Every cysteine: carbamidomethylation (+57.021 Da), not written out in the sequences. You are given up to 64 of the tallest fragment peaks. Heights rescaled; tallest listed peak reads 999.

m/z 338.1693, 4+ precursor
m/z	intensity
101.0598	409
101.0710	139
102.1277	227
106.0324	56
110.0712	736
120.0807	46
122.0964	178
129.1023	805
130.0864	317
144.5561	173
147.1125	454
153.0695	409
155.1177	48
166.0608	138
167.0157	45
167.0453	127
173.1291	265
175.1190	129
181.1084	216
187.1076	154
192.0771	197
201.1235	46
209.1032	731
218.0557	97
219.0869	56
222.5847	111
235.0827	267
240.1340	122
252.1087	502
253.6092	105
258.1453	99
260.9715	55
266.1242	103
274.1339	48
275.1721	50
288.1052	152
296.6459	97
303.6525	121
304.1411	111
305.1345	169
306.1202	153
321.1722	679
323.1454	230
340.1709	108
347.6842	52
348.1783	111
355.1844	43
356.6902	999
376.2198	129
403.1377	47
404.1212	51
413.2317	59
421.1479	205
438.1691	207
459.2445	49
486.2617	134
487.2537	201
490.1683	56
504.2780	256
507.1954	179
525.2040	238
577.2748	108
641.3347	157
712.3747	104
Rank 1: NHADSLAHQTQK
Probability correct: 99%
Other possibilities: none close
Modified residues: none
Elemental formula: C55H88N20O20
Calculated mass: 1348.6484 Da
Bonds covered: 10 of 11
From protein: Chaperone protein DnaK (dnaK, P55994)
Position in protein: 531-542
Protein's organism: Helicobacter pylori
Stretches of unproven order: N1-H2
Matched peaks: 101.0710 (Imm-Q); 110.0712 (Imm-H); 129.1023 (y1-H2O); 130.0864 (y1-NH3); 147.1125 (y1); 153.0695 (b3-H2O++); 173.1291 (internal SL-CO); 181.1084 (internal HA-CO); 201.1235 (internal SL); 209.1032 (internal HA); 235.0827 (b2-NH3); 252.1087 (b2); 258.1453 (y2-NH3); 266.1242 (internal HQ); 275.1721 (y2); 305.1345 (b3-H2O); 306.1202 (b3-NH3); 321.1722 (y5++); 323.1454 (b3); 347.6842 (y6-H2O++); 348.1783 (y6-NH3++); 356.6902 (y6++); 376.2198 (y3); 413.2317 (y7++); 421.1479 (b4-NH3); 438.1691 (b4); 486.2617 (y4-H2O); 487.2537 (y4-NH3); 504.2780 (y4); 507.1954 (b5-H2O); 525.2040 (b5); 641.3347 (y5); 712.3747 (y6)

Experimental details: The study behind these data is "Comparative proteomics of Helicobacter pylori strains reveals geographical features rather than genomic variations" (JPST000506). The sample: organism: Helicobacter pylori. Protease used: trypsin.